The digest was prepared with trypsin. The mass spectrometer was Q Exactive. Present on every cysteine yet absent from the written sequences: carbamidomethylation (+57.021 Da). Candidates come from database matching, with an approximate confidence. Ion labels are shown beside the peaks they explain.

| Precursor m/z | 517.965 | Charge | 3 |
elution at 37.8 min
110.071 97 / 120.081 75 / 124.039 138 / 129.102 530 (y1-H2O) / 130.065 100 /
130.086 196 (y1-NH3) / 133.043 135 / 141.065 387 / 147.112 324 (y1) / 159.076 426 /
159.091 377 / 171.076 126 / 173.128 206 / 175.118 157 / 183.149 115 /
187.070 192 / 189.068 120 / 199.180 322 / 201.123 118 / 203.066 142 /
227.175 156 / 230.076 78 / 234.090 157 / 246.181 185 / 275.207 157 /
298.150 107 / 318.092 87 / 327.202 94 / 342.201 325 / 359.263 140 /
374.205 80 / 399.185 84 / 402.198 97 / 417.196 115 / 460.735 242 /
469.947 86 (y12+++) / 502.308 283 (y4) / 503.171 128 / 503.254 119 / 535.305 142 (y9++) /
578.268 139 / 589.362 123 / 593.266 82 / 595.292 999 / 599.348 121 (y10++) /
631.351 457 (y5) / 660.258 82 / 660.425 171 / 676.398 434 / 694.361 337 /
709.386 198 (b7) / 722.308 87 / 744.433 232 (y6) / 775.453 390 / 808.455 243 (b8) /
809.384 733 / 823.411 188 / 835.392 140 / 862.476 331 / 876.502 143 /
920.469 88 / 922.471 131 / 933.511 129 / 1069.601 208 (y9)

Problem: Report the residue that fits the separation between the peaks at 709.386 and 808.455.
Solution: The observed gap, 99.069, agrees with the residue mass of valine (V), 99.068.

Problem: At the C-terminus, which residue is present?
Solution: Lysine, symbol K.

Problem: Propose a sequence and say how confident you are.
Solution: SGPIKPEVLEAQRK
Certainty: 99%